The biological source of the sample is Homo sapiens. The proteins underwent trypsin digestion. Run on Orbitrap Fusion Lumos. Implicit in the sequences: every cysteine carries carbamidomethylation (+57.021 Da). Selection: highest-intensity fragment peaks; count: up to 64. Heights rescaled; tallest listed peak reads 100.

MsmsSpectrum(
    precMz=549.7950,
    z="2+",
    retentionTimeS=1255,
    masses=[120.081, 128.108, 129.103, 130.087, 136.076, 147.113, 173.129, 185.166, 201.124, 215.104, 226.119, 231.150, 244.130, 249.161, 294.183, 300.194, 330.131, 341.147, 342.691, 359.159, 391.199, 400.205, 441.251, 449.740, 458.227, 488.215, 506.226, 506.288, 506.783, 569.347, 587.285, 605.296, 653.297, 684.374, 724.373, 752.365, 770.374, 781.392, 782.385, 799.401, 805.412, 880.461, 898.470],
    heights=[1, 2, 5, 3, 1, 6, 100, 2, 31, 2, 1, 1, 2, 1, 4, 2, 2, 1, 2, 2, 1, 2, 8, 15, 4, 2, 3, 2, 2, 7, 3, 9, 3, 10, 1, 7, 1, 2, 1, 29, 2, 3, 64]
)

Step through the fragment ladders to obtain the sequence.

The neutral mass calculated from the precursor m/z 549.7950 and charge 2+ is 1097.575 Da.

y ions in order from the C-terminus, measured from water plus a proton (19.018):
y1 147.113: +128.095 = K
y2 294.183: +147.070 = F
y3 441.251: +147.068 = F
y4 569.347: +128.096 = K
y5 684.374: +115.027 = D
y6 799.401: +115.027 = D
y7 898.470: +99.069 = V
The last y ion falls 200.11 short of MH+, which corresponds to a gap that could be L/I + S, or T + V

From a start of one proton (1.007), the b ions read from the N-terminal end:
b2 201.124: +200.117 = a gap that could be L/I + S, or T + V
b3 300.194: +99.070 = V
b 805.412: +505.218 = residues not identified by this step
The whole peptide (MH+ - H2O) lies 275.16 above the last b ion, matching a gap that could be F + K

Partial sequence: [gap 200.117]VDDKFFK.

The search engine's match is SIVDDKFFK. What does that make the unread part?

SI weighs 200.116, for the gap of 200.117.
Its calculated mass is 1097.576 Da, and the precursor gives 1097.575.

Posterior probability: 99%
Identified fragments: 120.081 [imm. F], 129.103 [y1-H2O], 130.087 [y1-NH3], 147.113 [y1], 173.129 [a2], 201.124 [b2], 215.104 [internal VD], 244.130 [internal DK], 294.183 [y2], 300.194 [b3], 330.131 [internal VDD], 342.691 [y5++], 359.159 [internal DDK], 391.199 [y6-H2O++], 400.205 [y6++], 441.251 [y3], 449.740 [y7++], 458.227 [internal VDDK], 506.226 [internal DDKF], 569.347 [y4], 684.374 [y5], 781.392 [y6-H2O], 799.401 [y6], 805.412 [b7], 880.461 [y7-H2O], 898.470 [y7]